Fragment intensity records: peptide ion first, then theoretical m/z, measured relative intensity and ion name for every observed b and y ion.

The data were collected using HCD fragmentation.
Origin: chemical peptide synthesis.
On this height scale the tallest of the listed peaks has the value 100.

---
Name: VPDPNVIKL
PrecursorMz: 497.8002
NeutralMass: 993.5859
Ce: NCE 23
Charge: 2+
MZ: [132.102, 197.128, 260.197, 312.155, 373.281, 399.740, 448.266, 523.251, 622.320, 683.445, 735.404, 798.472, 863.499, 895.525]
intensity: [2.94, 5.88, 8.83, 5.88, 2.94, 2.94, 100.00, 2.94, 4.41, 16.17, 17.65, 11.77, 2.94, 13.23]
ion: ["y1", "b2", "y2", "b3", "y3", "y7²⁺", "y8²⁺", "b5", "b6", "y6", "b7", "y7", "b8", "y8"]

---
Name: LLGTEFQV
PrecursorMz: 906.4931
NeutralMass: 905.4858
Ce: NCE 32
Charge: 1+
MZ: [118.086, 227.175, 246.145, 284.197, 385.245, 393.213, 514.287, 522.256, 661.356, 680.325, 789.414, 793.409]
intensity: [4.00, 100.00, 100.00, 43.99, 48.00, 73.34, 78.66, 8.00, 49.34, 9.33, 42.68, 10.67]
ion: ["y1", "b2", "y2", "b3", "b4", "y3", "b5", "y4", "b6", "y6", "b7", "y7"]

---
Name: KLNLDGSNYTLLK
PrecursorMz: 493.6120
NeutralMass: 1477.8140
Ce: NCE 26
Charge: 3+
MZ: [147.113, 187.144, 237.668, 242.186, 260.197, 292.674, 319.200, 321.184, 356.229, 364.701, 373.281, 376.221, 419.737, 469.313, 474.329, 503.254, 553.777, 584.340, 637.392, 641.362, 728.394, 751.435, 838.467, 842.437, 895.488, 1005.500, 1010.515, 1106.548, 1219.632]
intensity: [52.98, 4.00, 3.00, 13.00, 39.99, 13.00, 12.00, 4.00, 30.00, 2.00, 48.00, 6.00, 2.00, 45.00, 100.00, 7.00, 2.00, 35.01, 83.01, 38.99, 23.00, 60.01, 9.00, 35.01, 18.01, 3.00, 2.00, 3.00, 4.00]
ion: ["y1", "y3²⁺", "y4²⁺", "b2", "y2", "b5²⁺", "y5²⁺", "b6²⁺", "b3", "b7²⁺", "y3", "y6²⁺", "y7²⁺", "b4", "y4", "b9²⁺", "b10²⁺", "b5", "y5", "b6", "b7", "y6", "y7", "b8", "y8", "b9", "y9", "b10", "b11"]

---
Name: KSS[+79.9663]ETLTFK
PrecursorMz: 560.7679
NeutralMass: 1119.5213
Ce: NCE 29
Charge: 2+
MZ: [147.113, 216.134, 294.181, 383.133, 395.229, 508.313, 609.361, 613.223, 726.307, 738.403, 827.355, 905.402, 974.423, 992.434]
intensity: [98.16, 39.63, 100.00, 5.66, 62.30, 22.65, 35.85, 11.32, 20.76, 69.86, 28.32, 26.43, 22.65, 43.41]
ion: ["y1", "b2", "y2", "b3", "y3", "y4", "y5", "b5", "b6", "y6", "b7", "y7", "b8", "y8"]

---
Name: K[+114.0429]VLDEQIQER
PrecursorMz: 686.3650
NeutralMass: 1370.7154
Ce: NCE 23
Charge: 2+
MZ: [175.119, 304.162, 342.214, 432.220, 455.298, 545.304, 565.296, 570.325, 673.363, 699.367, 802.405, 827.426, 917.432, 940.510, 1030.516, 1068.568, 1129.585, 1197.611]
intensity: [7.00, 6.00, 41.99, 17.00, 25.00, 6.00, 2.00, 12.00, 8.00, 7.00, 15.00, 7.00, 39.99, 12.00, 100.00, 6.00, 7.00, 5.00]
ion: ["y1", "y2", "b2", "y3", "b3", "y4", "y9²⁺", "b4", "y5", "b5", "y6", "b6", "y7", "b7", "y8", "b8", "y9", "b9"]

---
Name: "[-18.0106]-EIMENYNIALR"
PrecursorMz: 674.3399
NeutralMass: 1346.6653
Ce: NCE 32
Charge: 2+
MZ: [175.119, 225.123, 288.203, 356.164, 359.240, 472.324, 485.206, 586.367, 599.249, 749.430, 762.313, 863.473, 989.440, 992.516, 1123.556]
intensity: [40.99, 4.00, 28.00, 42.99, 85.99, 34.01, 9.00, 73.00, 9.00, 74.02, 21.00, 100.00, 7.00, 52.98, 5.00]
ion: ["y1", "b2", "y2", "b3", "y3", "y4", "b4", "y5", "b5", "y6", "b6", "y7", "b8", "y8", "y9"]

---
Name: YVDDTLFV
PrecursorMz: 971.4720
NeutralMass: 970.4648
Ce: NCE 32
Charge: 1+
MZ: [263.139, 265.155, 378.166, 493.193, 594.241, 707.325, 854.393]
intensity: [100.00, 48.00, 52.00, 64.99, 87.01, 35.01, 9.00]
ion: ["b2", "y2", "b3", "b4", "b5", "b6", "b7"]

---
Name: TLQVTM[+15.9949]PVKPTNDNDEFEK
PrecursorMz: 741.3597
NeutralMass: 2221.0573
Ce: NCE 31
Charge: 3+
MZ: [147.113, 215.139, 276.155, 343.198, 423.224, 442.266, 552.266, 604.757, 667.293, 668.804, 690.349, 766.865, 781.336, 840.383, 890.907, 896.363, 940.441, 1004.470, 1010.406, 1061.012, 1111.454, 1208.507, 1336.602, 1435.670, 1532.723]
intensity: [18.99, 54.98, 14.00, 43.99, 20.00, 8.00, 16.00, 13.00, 6.00, 29.00, 4.00, 66.02, 17.00, 18.99, 40.99, 8.00, 35.01, 28.00, 10.00, 2.00, 9.00, 100.00, 18.99, 2.00, 22.00]
ion: ["y1", "b2", "y2", "b3", "y3", "b4", "y4", "y10²⁺", "y5", "y11²⁺", "b6", "y13²⁺", "y6", "y14²⁺", "y15²⁺", "y7", "y16²⁺", "y17²⁺", "y8", "y18²⁺", "y9", "y10", "y11", "y12", "y13"]

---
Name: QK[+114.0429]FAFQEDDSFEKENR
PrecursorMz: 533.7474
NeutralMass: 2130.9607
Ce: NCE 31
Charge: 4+
MZ: [175.119, 289.162, 295.158, 368.692, 371.204, 411.709, 418.204, 455.225, 512.738, 518.272, 546.299, 570.252, 589.309, 634.773, 675.342, 698.802, 736.378, 772.337, 822.410, 909.442, 1024.469, 1139.496]
intensity: [9.00, 22.00, 3.00, 8.00, 7.00, 7.00, 24.00, 46.00, 40.99, 7.00, 28.00, 68.02, 16.00, 100.00, 25.00, 31.01, 13.00, 9.00, 14.00, 13.00, 7.00, 5.00]
ion: ["y1", "y2", "b4²⁺", "b5²⁺", "b2", "y6²⁺", "y3", "y7²⁺", "y8²⁺", "b3", "y4", "y9²⁺", "b4", "y10²⁺", "y5", "y11²⁺", "b5", "y12²⁺", "y6", "y7", "y8", "y9"]

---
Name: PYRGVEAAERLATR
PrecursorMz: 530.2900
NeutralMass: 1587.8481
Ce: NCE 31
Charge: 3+
MZ: [175.119, 261.123, 287.161, 308.698, 347.204, 351.682, 387.201, 417.224, 422.719, 444.257, 460.288, 487.241, 508.778, 558.312, 565.291, 573.314, 586.823, 621.833, 657.352, 664.873, 702.357, 707.875, 773.394, 844.431, 973.474]
intensity: [37.01, 4.00, 2.00, 37.01, 14.00, 12.00, 18.01, 9.00, 4.00, 100.00, 22.00, 6.00, 7.00, 5.00, 18.01, 7.00, 50.00, 3.00, 15.00, 5.00, 41.99, 34.01, 9.00, 6.00, 10.00]
ion: ["y1", "b2", "b5²⁺", "y5²⁺", "y3", "b6²⁺", "b7²⁺", "b3", "b8²⁺", "y8²⁺", "y4", "b9²⁺", "y9²⁺", "y10²⁺", "b10²⁺", "b5", "y11²⁺", "b11²⁺", "b12²⁺", "y12²⁺", "b6", "b13²⁺", "b7", "b8", "b9"]

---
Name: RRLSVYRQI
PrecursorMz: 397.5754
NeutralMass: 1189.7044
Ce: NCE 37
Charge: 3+
MZ: [132.102, 157.108, 257.166, 306.701, 313.210, 388.232, 416.262, 426.294, 579.325, 612.394, 678.393, 765.425, 775.457, 878.509]
intensity: [22.85, 57.13, 22.85, 42.85, 5.71, 57.13, 22.85, 8.57, 100.00, 8.57, 20.00, 34.28, 14.28, 8.57]
ion: ["y1", "b2²⁺", "b4²⁺", "b5²⁺", "b2", "b6²⁺", "y3", "b3", "y4", "b5", "y5", "y6", "b6", "y7"]